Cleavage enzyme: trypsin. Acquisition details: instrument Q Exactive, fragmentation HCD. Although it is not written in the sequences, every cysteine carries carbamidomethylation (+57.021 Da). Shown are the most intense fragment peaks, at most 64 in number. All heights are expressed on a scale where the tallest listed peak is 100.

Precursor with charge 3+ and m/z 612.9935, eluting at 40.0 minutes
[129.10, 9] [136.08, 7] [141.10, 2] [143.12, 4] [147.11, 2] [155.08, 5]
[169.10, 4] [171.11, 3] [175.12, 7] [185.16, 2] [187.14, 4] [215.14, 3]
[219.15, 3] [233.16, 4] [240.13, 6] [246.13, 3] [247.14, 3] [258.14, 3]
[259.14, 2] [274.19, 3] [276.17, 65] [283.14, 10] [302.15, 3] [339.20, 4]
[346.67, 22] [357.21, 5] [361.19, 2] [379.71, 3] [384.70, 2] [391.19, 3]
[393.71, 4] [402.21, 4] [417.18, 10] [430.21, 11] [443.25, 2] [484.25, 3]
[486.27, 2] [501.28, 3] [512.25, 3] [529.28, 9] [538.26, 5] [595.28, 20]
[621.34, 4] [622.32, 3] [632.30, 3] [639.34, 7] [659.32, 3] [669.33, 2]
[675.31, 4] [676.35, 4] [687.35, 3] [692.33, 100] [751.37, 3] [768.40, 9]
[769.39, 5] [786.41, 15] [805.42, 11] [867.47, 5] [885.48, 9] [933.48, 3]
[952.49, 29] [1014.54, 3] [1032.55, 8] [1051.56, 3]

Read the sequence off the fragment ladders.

Precursor m/z 612.9935, charge 3+, neutral mass 1835.959 Da.

The y ladder begins at 19.018 (water plus a proton) and is read from the C-terminus:
y1 175.12: +156.10 = R
y2 276.17: +101.05 = T
y3 391.19: +115.02 = D
y4 538.26: +147.07 = F
y5 595.28: +57.02 = G
y6 692.33: +97.05 = P
y7 805.42: +113.09 = L/I
y8 952.49: +147.07 = F
y9 1051.56: +99.07 = V
Final y -> MH+: 785.41 = a gap that this step does not resolve

b ions, from the N-terminus, starting at a proton (1.007):
b2 258.14: +257.13 = a gap that fits A + W, or E + K, or R + T (order open)
b3 357.21: +99.07 = V
b 639.34: +282.13 = a gap that this step does not resolve
b 786.41: +147.07 = F
b 885.48: +99.07 = V
b 1032.55: +147.07 = F

Reading, N- to C-terminus: <gap 257.13>V<gap 282.13>FVFLPGFDTR (unresolved stretches are given as masses). L stands for leucine or isoleucine, which have the same mass.

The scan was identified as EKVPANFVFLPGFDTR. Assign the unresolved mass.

257.13 Da is EK, whose residues add up to 257.138.
282.13 Da is PAN, whose residues add up to 282.133.
Total: 1835.957 Da calculated, 1835.959 Da from the precursor.

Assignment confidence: very high
Peak identities: y6 at 692.33, y2 at 276.17, y8 at 952.49, y6++ at 346.67, y5 at 595.28, b7 at 786.41, internal-PANF at 430.21, y7 at 805.42, internal-PGFD at 417.18, internal-PAN at 283.14, internal-PANFV at 529.28, b7-H2O at 768.40, b8 at 885.48, b9 at 1032.55, y1 at 175.12, b6 at 639.34, b2-H2O at 240.13, internal-PG at 155.08, b3 at 357.21, b8-H2O at 867.47, y4 at 538.26, y6-NH3 at 675.31, internal-PA at 169.10, b6-H2O at 621.34, b7++ at 393.71, b3-H2O at 339.20, b2 at 258.14, internal-FV-CO at 219.15, b6-NH3 at 622.32, b9-H2O at 1014.54, internal-FV at 247.14, internal-PGF at 302.15, y3 at 391.19, y9 at 1051.56, b8++ at 443.25, y2-NH3 at 259.14, b7-H2O++ at 384.70, internal-NFV at 361.19, internal-PA-CO at 141.10